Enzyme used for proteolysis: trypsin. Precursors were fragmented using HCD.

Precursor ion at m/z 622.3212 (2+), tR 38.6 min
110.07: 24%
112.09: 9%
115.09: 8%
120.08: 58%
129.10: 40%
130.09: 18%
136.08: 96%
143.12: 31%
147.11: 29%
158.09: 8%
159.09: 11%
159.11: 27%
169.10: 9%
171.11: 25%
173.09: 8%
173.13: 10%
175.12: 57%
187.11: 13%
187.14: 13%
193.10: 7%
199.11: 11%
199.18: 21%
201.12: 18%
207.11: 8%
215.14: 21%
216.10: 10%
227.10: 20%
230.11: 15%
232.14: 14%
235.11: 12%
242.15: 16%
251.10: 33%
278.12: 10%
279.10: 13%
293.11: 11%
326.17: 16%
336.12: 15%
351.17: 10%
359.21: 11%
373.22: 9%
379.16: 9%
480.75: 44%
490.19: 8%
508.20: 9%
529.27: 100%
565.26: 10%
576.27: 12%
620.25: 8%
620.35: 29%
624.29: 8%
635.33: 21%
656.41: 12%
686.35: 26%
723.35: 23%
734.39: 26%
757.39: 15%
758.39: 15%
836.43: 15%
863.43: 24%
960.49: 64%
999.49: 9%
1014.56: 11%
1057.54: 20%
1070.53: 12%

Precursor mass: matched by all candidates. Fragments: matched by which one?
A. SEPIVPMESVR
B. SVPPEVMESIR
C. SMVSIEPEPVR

Which one? B, SVPPEVMESIR. Number of matched b and y ions: 1 for A, 9 for B and 1 for C.

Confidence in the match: very high, 99%
Assignments: 529.27 [y9++], 960.49 [y8+], 175.12 [y1+], 480.75 [y8++], 159.11 [a2+], 734.39 [y6+], 863.43 [y7+], 635.33 [y5+], 1057.54 [y9+], 326.17 [int. PEV], 187.11 [b2+], 169.10 [b2-H2O+], 112.09 [imm R-NH3], 158.09 [y1-NH3+]